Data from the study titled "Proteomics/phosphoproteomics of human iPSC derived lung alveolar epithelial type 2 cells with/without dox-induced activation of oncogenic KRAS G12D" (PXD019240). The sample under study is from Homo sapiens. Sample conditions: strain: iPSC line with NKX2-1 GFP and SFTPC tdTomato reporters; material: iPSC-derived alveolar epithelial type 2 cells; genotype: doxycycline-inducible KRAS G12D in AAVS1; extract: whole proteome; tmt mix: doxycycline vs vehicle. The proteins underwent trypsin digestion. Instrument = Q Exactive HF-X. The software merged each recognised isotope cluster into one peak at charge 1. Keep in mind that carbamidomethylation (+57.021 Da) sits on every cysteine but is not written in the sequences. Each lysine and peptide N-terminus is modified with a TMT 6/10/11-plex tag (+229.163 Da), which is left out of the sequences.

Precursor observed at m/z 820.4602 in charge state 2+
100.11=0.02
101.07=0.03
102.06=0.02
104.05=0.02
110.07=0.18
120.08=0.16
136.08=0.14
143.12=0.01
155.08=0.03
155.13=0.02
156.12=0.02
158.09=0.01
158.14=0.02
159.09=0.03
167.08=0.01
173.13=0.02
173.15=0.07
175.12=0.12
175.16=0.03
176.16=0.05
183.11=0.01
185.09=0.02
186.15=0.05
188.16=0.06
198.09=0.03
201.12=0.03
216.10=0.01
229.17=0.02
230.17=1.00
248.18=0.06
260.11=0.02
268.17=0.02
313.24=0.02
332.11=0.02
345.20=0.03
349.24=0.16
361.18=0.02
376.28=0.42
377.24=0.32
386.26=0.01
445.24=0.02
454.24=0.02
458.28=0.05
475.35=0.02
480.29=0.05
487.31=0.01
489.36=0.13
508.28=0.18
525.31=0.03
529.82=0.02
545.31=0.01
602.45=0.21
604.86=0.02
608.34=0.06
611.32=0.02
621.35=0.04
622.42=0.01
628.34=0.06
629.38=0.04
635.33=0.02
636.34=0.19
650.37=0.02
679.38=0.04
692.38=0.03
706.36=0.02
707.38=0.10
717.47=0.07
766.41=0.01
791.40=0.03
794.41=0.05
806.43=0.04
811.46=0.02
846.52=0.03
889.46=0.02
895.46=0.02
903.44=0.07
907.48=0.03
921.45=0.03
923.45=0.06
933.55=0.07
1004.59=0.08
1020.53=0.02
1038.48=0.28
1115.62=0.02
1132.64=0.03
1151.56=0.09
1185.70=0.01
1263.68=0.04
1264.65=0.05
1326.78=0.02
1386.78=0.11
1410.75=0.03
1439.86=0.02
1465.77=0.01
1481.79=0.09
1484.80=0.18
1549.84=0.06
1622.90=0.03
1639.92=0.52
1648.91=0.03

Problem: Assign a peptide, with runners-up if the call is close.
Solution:
1. FMQASEDLLK, 99%

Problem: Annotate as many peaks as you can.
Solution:
101.07 → imm(Q)
102.06 → imm(E)
104.05 → imm(M)
120.08 → imm(F)
230.17 → whole tag
260.11 → internal-MQ
332.11 → internal-SED
349.24 → a1
376.28 → y1
377.24 → b1
480.29 → a2
489.36 → y2
508.28 → b2
602.45 → y3
608.34 → a3
636.34 → b3
679.38 → a4
707.38 → b4
717.47 → y4
766.41 → a5
794.41 → b5
811.46 → parent-H2O^2
846.52 → y5
895.46 → a6
923.45 → b6
933.55 → y6
1004.59 → y7
1038.48 → b7
1115.62 → y8-NH3
1132.64 → y8
1151.56 → b8
1263.68 → y9
1264.65 → b9
1639.92 → parent

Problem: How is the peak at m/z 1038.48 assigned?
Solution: The m/z 1038.48 peak is b7, meaning the first 7 residues (FMQASED), charge 1+.

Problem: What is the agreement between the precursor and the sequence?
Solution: Since the calculated m/z is 820.4601, the error works out to +0.1 ppm.

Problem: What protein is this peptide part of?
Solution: Nucleoside diphosphate kinase A (NME1, P15531), residues 40 to 49; the same sequence is also encoded elsewhere (other genes: 1).